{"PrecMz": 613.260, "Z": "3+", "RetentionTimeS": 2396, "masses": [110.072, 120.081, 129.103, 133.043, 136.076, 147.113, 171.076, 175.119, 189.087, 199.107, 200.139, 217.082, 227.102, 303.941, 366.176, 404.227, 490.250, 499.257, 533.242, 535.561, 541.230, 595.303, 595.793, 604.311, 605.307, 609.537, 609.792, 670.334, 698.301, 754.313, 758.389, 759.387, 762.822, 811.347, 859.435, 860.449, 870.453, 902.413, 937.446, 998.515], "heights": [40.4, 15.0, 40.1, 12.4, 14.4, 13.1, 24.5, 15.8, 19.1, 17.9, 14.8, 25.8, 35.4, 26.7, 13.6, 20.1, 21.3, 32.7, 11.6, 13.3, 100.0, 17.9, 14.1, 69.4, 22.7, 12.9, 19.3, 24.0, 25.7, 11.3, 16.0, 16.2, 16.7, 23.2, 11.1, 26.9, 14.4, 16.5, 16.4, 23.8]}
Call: TDPENTDYTMEHGATR (99%)
Calculated mass: 1836.7585 Da
Explained intensity: 26%
Protein match: Splicing factor YJU2 (Yju2, Q9D6J3)
Precursor neutral mass: 1836.758 Da
Peak assignments: 175.119 [y1], 404.227 [y4], 902.413 [y8], 533.242 [y9++], 698.301 [y12++], 762.822 [y13++], 811.347 [y14++], 217.082 [b2], 754.313 [y13-NH3++], 189.087 [a2], 110.072 [immonium H], 136.076 [immonium Y]

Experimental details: Sampled organism(s): Mus musculus. Experimental condition: genotype: wild type; health: healthy. Enzymatic digestion was performed using trypsin. MS instrument: Q Exactive HF-X | fragmentation: HCD.